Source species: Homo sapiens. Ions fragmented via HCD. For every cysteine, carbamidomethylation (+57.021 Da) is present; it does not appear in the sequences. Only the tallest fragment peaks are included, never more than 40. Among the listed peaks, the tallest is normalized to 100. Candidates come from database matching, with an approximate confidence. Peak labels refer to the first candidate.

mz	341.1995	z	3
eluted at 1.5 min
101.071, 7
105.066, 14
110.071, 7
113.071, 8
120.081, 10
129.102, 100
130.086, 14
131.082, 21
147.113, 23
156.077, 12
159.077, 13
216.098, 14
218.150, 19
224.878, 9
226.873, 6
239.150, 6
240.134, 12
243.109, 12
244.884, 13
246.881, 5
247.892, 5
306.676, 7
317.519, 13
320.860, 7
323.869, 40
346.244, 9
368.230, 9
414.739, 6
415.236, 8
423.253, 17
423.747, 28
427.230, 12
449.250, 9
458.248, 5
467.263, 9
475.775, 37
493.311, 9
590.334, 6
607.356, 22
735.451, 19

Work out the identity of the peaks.
- y1 +K, 147.113
- y2 +A, 218.150
- y3 +K, 346.244
- y4 +F, 493.311
- y5 +N, 607.356
- y6 +K, 735.451
- y6(2+), 368.230
- y8(2+) +SQ, 475.775
- y8(3+), 317.519
- b2 +AS, 159.077
- y1-H2O, 129.102
- y1-NH3, 130.086
- y5-NH3, 590.334
- y7-NH3(2+), 423.747
- y8-NH3(2+), 467.263
- a2, 131.082
- internal-SQ, 216.098
- imm Q, 101.071
- imm F, 120.081

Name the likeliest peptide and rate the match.
ASQKNFKAK [0.99]